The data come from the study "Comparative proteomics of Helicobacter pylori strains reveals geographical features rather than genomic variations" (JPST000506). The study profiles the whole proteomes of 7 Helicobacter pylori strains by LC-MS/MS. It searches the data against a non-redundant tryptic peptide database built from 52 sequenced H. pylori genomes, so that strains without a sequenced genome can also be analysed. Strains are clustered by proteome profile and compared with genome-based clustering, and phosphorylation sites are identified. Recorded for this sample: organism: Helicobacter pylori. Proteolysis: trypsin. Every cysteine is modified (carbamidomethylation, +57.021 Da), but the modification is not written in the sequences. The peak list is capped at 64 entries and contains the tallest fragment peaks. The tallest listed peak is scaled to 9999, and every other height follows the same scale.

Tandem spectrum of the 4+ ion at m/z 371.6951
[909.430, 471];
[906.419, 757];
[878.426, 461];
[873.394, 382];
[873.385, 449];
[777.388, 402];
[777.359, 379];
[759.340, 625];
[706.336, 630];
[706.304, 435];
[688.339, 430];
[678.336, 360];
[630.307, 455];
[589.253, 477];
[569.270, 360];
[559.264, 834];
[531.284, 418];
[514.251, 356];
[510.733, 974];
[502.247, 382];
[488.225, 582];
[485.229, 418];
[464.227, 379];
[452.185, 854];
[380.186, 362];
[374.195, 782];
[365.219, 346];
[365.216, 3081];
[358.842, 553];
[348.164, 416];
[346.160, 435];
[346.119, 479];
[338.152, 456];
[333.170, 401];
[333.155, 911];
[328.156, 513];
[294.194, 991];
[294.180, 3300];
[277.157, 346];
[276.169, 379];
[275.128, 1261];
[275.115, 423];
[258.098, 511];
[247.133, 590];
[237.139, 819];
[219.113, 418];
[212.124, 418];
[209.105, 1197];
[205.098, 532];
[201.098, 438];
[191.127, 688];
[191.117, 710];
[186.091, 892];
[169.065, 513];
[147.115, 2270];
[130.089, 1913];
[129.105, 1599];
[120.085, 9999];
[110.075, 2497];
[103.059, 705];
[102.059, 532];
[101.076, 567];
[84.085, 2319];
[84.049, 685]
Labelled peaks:
y1 147.115
b2 205.098
y2-H2O 276.169
y2-NH3 277.157
y2 294.180
b3 333.155
y3 365.219
b7-H2O^2 380.186
b9^2 510.733
b6-H2O 688.339
b6 706.336
b7 777.388
a8 878.426
b8 906.419
Peptide call: FGQVHHAENVAFK - secure, 99%
Theoretical neutral mass: 1482.7368 Da
Intensity explained: 21%
Bond coverage: 9 of 12
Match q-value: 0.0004
Source protein: Heme oxygenase HugZ (hugZ, O25087)
Protein positions: 24-36
Species: Helicobacter pylori
Observed mass: 1482.751 Da
Residues the ladder does not order: F1-G2, V4-H6